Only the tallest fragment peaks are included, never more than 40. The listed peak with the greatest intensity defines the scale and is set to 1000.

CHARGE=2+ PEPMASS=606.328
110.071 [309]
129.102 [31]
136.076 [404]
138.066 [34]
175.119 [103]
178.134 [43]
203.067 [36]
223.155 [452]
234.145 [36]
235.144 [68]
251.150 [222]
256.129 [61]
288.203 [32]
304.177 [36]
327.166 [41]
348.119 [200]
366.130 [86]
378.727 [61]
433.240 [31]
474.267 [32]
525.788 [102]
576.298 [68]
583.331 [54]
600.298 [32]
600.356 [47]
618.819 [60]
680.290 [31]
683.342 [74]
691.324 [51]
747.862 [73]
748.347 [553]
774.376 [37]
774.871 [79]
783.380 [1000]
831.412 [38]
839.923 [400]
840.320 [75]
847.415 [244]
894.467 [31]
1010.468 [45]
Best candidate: [Acetyl]-AAAAEGVPATRR
Conf.: fairly high, 90%
PTMs: acetylation on the N-terminus | Molecular formula: C50H86N18O17 | Bonds covered: 5 of 11 | Taxon: Mus musculus
Peak identities: 175.119 (y(1)); 256.129 (b(3)); 327.166 (b(4)); 378.727 (y(7)^2+); 583.331 (y(5)-NH3); 600.356 (y(5))

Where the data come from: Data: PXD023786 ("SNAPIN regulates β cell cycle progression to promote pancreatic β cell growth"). Species sampled: Mus musculus. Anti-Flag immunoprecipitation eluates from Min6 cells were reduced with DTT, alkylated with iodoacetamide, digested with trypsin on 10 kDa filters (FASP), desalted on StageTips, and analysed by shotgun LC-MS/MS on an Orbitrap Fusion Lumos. Sample details: strain: Min6; material: pancreatic beta cell line cells; treatment: anti-Flag pull-down; extract: Flag immunoprecipitation eluate. Protease: trypsin. Fragmentation: HCD; instrument: Orbitrap Fusion Lumos.